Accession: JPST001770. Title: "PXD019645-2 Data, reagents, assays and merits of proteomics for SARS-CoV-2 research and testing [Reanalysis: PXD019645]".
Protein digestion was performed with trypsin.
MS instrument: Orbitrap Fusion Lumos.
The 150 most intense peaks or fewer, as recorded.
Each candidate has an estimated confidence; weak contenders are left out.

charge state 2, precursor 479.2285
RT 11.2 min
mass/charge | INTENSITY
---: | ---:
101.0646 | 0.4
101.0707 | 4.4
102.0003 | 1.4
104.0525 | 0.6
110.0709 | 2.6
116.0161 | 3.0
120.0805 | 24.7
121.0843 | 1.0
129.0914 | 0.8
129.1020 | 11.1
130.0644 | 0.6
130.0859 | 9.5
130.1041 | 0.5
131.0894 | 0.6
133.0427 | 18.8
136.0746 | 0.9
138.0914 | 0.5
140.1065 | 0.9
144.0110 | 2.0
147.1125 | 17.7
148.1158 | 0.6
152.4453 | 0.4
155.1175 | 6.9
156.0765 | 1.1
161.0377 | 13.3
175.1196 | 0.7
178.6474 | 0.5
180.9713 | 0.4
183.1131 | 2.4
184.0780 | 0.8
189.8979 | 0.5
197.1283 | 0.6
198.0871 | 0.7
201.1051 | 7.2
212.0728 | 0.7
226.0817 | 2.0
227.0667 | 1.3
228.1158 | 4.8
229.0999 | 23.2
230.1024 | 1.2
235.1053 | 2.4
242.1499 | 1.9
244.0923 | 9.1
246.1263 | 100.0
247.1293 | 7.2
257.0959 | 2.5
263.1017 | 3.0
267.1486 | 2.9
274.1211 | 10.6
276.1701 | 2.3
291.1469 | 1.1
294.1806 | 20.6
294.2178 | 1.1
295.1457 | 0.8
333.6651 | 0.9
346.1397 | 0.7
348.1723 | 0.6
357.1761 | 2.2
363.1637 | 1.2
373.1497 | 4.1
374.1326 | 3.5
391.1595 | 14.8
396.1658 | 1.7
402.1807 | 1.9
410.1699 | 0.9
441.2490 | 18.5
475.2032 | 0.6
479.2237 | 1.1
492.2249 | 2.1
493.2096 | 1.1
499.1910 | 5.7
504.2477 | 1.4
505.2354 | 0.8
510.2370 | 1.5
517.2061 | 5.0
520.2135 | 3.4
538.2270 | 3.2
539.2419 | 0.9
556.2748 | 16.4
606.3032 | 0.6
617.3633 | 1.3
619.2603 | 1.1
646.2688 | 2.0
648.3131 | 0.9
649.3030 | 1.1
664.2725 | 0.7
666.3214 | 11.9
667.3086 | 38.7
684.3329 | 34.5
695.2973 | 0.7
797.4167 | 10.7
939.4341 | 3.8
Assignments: 101.0707 Q immonium, 120.0805 F immonium, 121.0843 F immonium iso1, 129.1020 y1-H2O, 130.0859 y1-NH3, 130.1041 y1-H2O iso1, 131.0894 y1-NH3 iso1, 133.0427 a1, 147.1125 y1, 148.1158 y1 iso1, 235.1053 int(DF-CO), 242.1499 int(IQ), 244.0923 int(QD), 246.1263 a2, 247.1293 a2 iso1, 263.1017 int(DF), 267.1486 int(FF-CO), 274.1211 b2, 276.1701 y2-H2O, 294.1806 y2, 295.1457 int(FF), 333.6651 y5-H2O 2+, 357.1761 int(IQD), 391.1595 int(QDF), 402.1807 b3, 410.1699 int(DFF), 441.2490 y3, 479.2237 p 2+, 499.1910 b4-H2O, 504.2477 int(IQDF), 517.2061 b4, 538.2270 int(QDFF), 556.2748 y4, 646.2688 b5-H2O, 664.2725 b5, 666.3214 y5-H2O, 667.3086 y5-NH3, 684.3329 y5, 797.4167 y6
Possible sequences: {"C(+57.02)IQDFFK": 0.99}
Theoretical neutral mass: 956.4426 Da; Matched intensity: 78%; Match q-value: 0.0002; Observed mass: 956.442 Da; Residues the ladder does not order: none